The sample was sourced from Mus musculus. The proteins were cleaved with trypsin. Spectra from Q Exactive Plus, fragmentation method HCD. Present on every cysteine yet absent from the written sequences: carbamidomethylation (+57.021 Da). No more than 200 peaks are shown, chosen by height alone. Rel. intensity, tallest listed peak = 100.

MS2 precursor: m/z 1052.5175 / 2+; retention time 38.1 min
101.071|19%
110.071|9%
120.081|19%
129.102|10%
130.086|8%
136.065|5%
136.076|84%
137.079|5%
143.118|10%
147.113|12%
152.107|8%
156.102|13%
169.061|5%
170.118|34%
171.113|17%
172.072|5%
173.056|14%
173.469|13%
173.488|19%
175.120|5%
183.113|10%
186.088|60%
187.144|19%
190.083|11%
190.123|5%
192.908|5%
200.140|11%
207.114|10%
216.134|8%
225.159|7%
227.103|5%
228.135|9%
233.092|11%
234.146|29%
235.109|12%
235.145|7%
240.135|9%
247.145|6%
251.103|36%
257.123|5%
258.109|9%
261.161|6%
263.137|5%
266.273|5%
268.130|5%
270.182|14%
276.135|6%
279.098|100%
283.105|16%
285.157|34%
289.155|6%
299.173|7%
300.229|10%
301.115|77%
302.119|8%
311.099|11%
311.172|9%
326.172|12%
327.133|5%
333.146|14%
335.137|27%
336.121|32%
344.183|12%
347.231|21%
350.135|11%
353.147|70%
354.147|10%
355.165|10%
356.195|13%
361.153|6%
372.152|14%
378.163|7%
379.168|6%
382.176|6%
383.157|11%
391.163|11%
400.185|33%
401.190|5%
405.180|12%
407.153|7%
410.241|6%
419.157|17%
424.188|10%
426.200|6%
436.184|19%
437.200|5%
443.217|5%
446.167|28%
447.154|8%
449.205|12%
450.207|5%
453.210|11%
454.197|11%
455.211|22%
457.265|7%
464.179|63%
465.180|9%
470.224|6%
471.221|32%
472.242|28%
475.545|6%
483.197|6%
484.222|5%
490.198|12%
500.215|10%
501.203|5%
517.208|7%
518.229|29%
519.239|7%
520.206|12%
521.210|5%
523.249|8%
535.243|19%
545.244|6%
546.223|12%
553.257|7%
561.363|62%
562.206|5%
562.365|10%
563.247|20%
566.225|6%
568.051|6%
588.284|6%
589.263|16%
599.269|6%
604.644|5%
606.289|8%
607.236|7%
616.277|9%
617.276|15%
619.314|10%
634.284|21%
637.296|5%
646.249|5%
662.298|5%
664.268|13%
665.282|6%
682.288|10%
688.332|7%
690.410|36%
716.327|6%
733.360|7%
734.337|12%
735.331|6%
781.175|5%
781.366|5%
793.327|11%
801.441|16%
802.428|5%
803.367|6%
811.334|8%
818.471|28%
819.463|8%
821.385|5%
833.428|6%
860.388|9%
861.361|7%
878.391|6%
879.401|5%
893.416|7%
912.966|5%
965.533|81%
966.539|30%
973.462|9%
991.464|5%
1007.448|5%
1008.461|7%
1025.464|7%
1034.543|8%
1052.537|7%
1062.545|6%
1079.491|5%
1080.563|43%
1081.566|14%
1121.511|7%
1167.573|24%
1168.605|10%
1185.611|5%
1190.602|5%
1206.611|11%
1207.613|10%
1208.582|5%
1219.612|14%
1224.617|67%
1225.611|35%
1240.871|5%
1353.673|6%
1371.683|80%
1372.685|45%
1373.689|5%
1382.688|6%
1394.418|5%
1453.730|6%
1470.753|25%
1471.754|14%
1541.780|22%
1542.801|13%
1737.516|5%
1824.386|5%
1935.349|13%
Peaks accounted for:
147.11	y1
234.15	y2
347.23	y3
561.36	y4
690.41	y5
818.47	y6
965.53	y7
1080.56	y8
1224.62	y10
1371.68	y11
1470.75	y12
1541.78	y13
279.10	b2
336.12	b3
464.18	b4
563.25	b5
634.28	b6
733.36	b7
129.10	y1-H2O
130.09	y1-NH3
216.13	y2-H2O
801.44	y6-NH3
1062.55	y8-H2O
1206.61	y10-H2O
1353.67	y11-H2O
1453.73	y12-NH3
446.17	b4-H2O
447.15	b4-NH3
545.24	b5-H2O
546.22	b5-NH3
616.28	b6-H2O
716.33	b7-NH3
1007.45	b10-NH3
251.10	a2
436.18	a4
606.29	a6
143.12	int VA-CO
171.11	int VA
173.06	int DG
186.09	int GQ
200.14	int QV-CO
228.14	int QV
247.15	int VF
258.11	int QE
270.18	int VAV
276.14	int FQ
285.16	int GQV
299.17	int QVA
301.12	int DGQ
326.17	int EK[hydroxyisobutyryl]-H2O
344.18	int EK[hydroxyisobutyryl]
350.14	int SDF
356.20	int GQVA
391.16	int DFQ
400.19	int DGQV
405.18	int FQE
457.27	int EK[hydroxyisobutyryl]L
472.24	int QEK[hydroxyisobutyryl]
520.21	int DFQE
619.31	int FQEK[hydroxyisobutyryl]
101.07	immonium Q
120.08	immonium F
136.08	immonium Y
137.08	immonium Y isotope
302.12	int DGQ isotope
401.19	int DGQV isotope
465.18	b4 isotope
521.21	int DFQE isotope
562.37	y4 isotope
966.54	y7 isotope
1081.57	y8 isotope
1207.61	y10-H2O isotope
1225.61	y10 isotope
1372.69	y11 isotope
1373.69	y11 2nd isotope
1471.75	y12 isotope
Peptide matches:
- YDGQVAVFGSDFQEK[hydroxyisobutyryl]LSK (confidence 0.90)
Molecular formula: C95H142N22O32 | Monoisotopic mass: 2103.0161 Da | Backbone bonds with an ion: 15 of 17 | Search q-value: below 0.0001 | Source protein: Ubiquitin-like modifier-activating enzyme 1 (Uba1, Q02053) | Location: 451-468 | Taxon: Mus musculus | Precursor neutral mass: 2103.020 Da | Residues the ladder does not order: Y1-D2, G9-S10